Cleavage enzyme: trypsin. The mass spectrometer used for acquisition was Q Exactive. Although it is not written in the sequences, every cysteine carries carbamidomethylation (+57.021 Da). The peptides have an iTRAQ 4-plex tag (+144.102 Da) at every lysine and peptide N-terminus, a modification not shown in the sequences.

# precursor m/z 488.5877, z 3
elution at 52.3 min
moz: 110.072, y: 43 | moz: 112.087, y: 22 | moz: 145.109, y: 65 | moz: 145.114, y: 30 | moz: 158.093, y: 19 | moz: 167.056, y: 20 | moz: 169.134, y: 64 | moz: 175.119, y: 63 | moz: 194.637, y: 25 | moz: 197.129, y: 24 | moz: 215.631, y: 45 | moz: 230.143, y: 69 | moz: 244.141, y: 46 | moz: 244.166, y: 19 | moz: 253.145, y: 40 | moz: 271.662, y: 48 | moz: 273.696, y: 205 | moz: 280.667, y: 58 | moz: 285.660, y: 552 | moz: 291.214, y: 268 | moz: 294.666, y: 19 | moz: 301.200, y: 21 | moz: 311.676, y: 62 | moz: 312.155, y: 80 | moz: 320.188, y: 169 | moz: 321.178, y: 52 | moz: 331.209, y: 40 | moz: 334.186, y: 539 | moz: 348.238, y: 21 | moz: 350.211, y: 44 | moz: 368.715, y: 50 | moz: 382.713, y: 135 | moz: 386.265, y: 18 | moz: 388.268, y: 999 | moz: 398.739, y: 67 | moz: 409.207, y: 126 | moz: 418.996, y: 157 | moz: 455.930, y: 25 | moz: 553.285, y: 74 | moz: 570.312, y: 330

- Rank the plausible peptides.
  ERGT(ph)PPVDPK
Match confidence: 0.99
Alternative assignments: none found

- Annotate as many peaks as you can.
  112.087 [imm R-NH3], 145.109 [intact tag], 169.134 [int. PV-CO], 194.637 [y(2)++], 197.129 [int. PV], 215.631 [b(2)++], 244.141 [b(3)++], 285.660 [b(4)-H3PO4++], 291.214 [y(1)], 312.155 [int. PVD], 334.186 [b(5)-H3PO4++], 350.211 [y(5)++], 382.713 [b(6)-H3PO4++], 388.268 [y(2)], 398.739 [y(6)++], 409.207 [int. PPVD], 455.930 [p-H3PO4+++], 570.312 [b(4)-H3PO4]

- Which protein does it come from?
  Protein PRRC2A (Prrc2a, Q7TSC1), residues 779 to 788.

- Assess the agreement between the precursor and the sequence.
  Calculation gives m/z 488.5881, hence an error of -0.8 ppm.

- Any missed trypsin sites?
  1, on the C-terminal side of R2.

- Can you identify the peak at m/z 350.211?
  The signal at m/z 350.211 is annotated y(5)++: the last 5 residues (PVDPK), charge 2+.